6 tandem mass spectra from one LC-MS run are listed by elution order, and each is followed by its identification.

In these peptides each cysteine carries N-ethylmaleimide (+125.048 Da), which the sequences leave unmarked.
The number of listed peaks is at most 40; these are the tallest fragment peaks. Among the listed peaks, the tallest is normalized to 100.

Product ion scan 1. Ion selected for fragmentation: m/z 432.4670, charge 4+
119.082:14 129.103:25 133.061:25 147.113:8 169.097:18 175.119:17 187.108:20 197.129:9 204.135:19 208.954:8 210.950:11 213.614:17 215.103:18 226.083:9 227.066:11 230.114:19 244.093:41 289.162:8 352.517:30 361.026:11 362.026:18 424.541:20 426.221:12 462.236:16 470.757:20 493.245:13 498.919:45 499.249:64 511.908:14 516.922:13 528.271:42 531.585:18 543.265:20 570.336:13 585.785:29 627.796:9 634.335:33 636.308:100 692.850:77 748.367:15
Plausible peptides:
1) VDQLTDDRTEKHNR 0.99
Mods: none
Bond coverage: 10 of 13
Order taken from the database: R8-K11
Peak labels: 636.308 = y10++, 692.850 = y11++, 528.271 = y8++, 244.093 = int(DQ), 352.517 = y8+++, 585.785 = y9++, 543.265 = y13+++, 424.541 = y10+++, 187.108 = a2+, 470.757 = y7++, 215.103 = b2+, 213.614 = y3++, 175.119 = y1+, 462.236 = y11+++, 748.367 = y12-NH3++, 426.221 = y3+, 627.796 = y10-NH3++, 289.162 = y2+

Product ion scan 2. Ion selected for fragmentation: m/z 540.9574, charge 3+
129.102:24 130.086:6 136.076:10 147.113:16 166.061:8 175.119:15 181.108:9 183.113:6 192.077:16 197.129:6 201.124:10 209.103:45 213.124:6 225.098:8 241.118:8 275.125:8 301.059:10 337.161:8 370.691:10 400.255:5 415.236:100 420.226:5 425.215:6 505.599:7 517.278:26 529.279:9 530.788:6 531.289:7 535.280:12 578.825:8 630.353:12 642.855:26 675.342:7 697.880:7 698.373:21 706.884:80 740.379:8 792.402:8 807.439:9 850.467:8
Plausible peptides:
1) AHQQLVDLREQQR 0.99
Mods: none
Bond coverage: 6 of 12
Order taken from the database: L5-D7, L8-Q12
Peak labels: 415.236 = y6++, 706.884 = y11++, 209.103 = b2+, 517.278 = y12+++, 642.855 = y10++, 698.373 = y5-H2O+, 175.119 = y1+, 535.280 = parent-NH3+++, 181.108 = a2+, 792.402 = b7+, 337.161 = b3+, 578.825 = y9++, 697.880 = y11-H2O++

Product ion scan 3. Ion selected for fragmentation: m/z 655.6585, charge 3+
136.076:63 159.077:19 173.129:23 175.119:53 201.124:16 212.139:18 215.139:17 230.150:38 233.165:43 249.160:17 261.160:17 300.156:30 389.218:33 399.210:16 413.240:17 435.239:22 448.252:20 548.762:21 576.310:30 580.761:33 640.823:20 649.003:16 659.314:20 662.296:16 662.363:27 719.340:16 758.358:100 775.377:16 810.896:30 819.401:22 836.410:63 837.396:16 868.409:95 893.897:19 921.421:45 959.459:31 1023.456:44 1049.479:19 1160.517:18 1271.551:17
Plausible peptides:
1) TKDAILYHGETWDLM[Oxidation]R 0.99
Mods: oxidation on M15
Bond coverage: 9 of 15
Order taken from the database: T1-K2, G9-E10, T11-D13, L14-M15
Peak labels: 868.409 = y14++, 136.076 = imm Y, 836.410 = y14-CH4SO++, 175.119 = y1+, 1023.456 = y8+, 230.150 = b2+, 580.761 = y9++, 959.459 = y8-CH4SO+, 300.156 = int(DAI), 810.896 = y13++, 435.239 = y3+, 548.762 = y9-CH4SO++, 1160.517 = y9+, 212.139 = b2-H2O+, 413.240 = int(DAIL), 837.396 = y6+, 775.377 = y12++, 662.296 = y10++

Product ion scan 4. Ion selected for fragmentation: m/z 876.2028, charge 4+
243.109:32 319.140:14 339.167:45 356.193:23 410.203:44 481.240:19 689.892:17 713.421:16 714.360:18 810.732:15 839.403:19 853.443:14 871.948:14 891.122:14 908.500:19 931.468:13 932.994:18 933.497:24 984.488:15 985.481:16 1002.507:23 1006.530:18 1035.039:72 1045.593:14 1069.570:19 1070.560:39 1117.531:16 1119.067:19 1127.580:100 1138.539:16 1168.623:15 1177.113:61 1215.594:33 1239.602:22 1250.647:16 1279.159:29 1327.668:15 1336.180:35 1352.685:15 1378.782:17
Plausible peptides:
1) QNLAASFVNGFVNAGFGVDKLLSEDGNKWLYK 0.90
Mods: none
Bond coverage: 14 of 31
Order taken from the database: Q1-N2, A4-V8, G17-L21, S23-D25, G26-K32
Peak labels: 1127.580 = y20++, 1035.039 = y18++, 1177.113 = y21++, 339.167 = b3-NH3+, 410.203 = b4-NH3+, 1070.560 = y19++, 1336.180 = y24++, 243.109 = b2+, 1279.159 = y23++, 933.497 = y16++ iso1, 356.193 = b3+, 1002.507 = b10+, 1239.602 = y10+, 1119.067 = y20-NH3++, 908.500 = y7+, 481.240 = b5-NH3+, 1006.530 = y17++, 932.994 = y16++, 714.360 = b7-H2O+, 985.481 = b10-NH3+, 1250.647 = y22++, 1352.685 = y11+, 984.488 = b10-H2O+, 1327.668 = y24-NH3++, 891.122 = y24+++, 319.140 = int(NGF), 871.948 = parent-NH3++++

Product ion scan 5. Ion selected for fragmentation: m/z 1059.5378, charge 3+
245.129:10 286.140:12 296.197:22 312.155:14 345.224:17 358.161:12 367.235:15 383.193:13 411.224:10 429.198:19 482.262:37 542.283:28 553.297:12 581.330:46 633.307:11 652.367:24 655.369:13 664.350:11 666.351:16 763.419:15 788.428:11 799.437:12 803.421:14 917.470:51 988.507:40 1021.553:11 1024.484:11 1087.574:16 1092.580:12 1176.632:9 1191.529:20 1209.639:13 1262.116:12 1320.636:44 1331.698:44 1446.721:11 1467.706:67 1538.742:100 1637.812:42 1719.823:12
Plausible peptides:
1) ALDEILPFM[Oxidation]LQGLSDADPFVAENTLDGLR 0.90
Mods: oxidation on M9
Bond coverage: 11 of 28
Order taken from the database: A1-E4, P7-L13, S14-A16, P18-F19, N23-D26, G27-R29
Peak labels: 917.470 = y8+, 1331.698 = y12+, 988.507 = y9+, 542.283 = b5+, 429.198 = b4+, 345.224 = y3+, 666.351 = y12++, 1087.574 = y10+, 655.369 = b6+, 286.140 = int(LDG), 358.161 = int(LDE), 1719.823 = y16+, 788.428 = y7+, 1446.721 = y13+, 633.307 = int(PFM[Oxidation]LQ)

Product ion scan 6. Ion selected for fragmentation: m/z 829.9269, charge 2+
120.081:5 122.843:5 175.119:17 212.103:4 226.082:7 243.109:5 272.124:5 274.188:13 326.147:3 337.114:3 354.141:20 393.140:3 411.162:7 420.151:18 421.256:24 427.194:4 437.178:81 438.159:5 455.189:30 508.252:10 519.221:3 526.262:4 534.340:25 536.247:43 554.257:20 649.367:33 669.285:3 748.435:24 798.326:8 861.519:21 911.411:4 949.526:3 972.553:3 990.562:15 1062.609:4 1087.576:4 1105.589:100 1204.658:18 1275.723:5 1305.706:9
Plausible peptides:
1) [Gln->pyro-Glu]-QNQTVDELVDLFVR 0.99
Mods: cyclisation to pyroglutamate on the N-terminus
Bond coverage: 12 of 13
Order taken from the database: Q1-N2
Peak labels: 1105.589 = y9+, 437.178 = b4-H2O+, 536.247 = b5-H2O+, 649.367 = y5+, 455.189 = b4+, 534.340 = y4+, 748.435 = y6+, 421.256 = y3+, 861.519 = y7+, 354.141 = b3+, 554.257 = b5+, 1204.658 = y10+, 175.119 = y1+, 990.562 = y8+, 274.188 = y2+, 1305.706 = y11+, 798.326 = b7+, 226.082 = b2+, 243.109 = int(NQ), 438.159 = b4-NH3+, 120.081 = imm F, 427.194 = a4+, 911.411 = b8+, 1087.576 = y9-H2O+, 526.262 = a5+, 972.553 = y8-H2O+, 326.147 = a3+, 669.285 = b6+, 337.114 = b3-NH3+
Probably mixed in: DVGIGGVISLLWFQR [z=2] - 272.124 = b3+, 949.526 = y7+, 1062.609 = y8+, 1275.723 = y11+

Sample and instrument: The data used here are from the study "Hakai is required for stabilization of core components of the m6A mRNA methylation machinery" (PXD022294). In terms of species, the sample is from Drosophila melanogaster. Conditions of this sample: strain: S2R+; material: cells; genotype: control knockdown (lacZ dsRNA). Enzyme used for proteolysis: trypsin. Instrument: Q Exactive Plus, HCD.